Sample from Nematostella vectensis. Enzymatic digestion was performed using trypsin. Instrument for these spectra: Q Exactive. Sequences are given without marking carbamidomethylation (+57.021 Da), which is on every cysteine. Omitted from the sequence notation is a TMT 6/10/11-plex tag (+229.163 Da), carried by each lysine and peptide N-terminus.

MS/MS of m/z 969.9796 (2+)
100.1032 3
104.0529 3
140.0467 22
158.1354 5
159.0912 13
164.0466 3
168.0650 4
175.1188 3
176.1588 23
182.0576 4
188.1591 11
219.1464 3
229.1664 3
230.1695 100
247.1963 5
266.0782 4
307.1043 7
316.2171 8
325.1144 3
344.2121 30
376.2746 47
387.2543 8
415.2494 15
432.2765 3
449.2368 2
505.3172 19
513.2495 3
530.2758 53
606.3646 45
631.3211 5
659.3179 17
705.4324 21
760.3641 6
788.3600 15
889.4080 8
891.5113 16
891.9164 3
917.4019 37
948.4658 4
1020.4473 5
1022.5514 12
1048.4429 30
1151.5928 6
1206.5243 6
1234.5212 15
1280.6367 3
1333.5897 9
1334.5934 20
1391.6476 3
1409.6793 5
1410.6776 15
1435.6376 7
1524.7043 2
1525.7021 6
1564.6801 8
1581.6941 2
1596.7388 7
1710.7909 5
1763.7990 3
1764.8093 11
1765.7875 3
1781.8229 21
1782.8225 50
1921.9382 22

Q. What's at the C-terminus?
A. The residue is lysine (K).

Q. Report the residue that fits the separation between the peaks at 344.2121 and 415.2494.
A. The spacing comes out at 71.0373. That corresponds to alanine (A), residue mass 71.0371.

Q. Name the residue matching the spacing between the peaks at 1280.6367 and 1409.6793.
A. The match is glutamate (E): gap 129.0426, residue mass 129.0426.

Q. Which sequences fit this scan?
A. NADEEEMWVTEK
Posterior probability: 0.99

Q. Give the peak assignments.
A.
m/z 104.0529: M immonium
m/z 159.0912: W immonium
m/z 230.1695: intact tag
m/z 316.2171: a1
m/z 344.2121: b1
m/z 376.2746: y1
m/z 387.2543: a2
m/z 415.2494: b2
m/z 505.3172: y2
m/z 513.2495: b3-17
m/z 530.2758: b3
m/z 606.3646: y3
m/z 631.3211: a4
m/z 659.3179: b4
m/z 705.4324: y4
m/z 760.3641: a5
m/z 788.3600: b5
m/z 889.4080: a6
m/z 891.5113: y5
m/z 917.4019: b6
m/z 1020.4473: a7
m/z 1022.5514: y6
m/z 1048.4429: b7
m/z 1151.5928: y7
m/z 1206.5243: a8
m/z 1234.5212: b8
m/z 1280.6367: y8
m/z 1333.5897: b9
m/z 1409.6793: y9
m/z 1524.7043: y10

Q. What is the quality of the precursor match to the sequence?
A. The m/z calculates to 969.9796, so the error is 0.0 ppm.

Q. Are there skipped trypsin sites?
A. It has none.

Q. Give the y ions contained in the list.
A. y1, y2, y3, y4, y5, y6, y7, y8, y9 and y10.

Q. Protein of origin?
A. Spectrin beta chain (NEMVEDRAFT_v1g165235, A7S1C0), residues 619 to 630.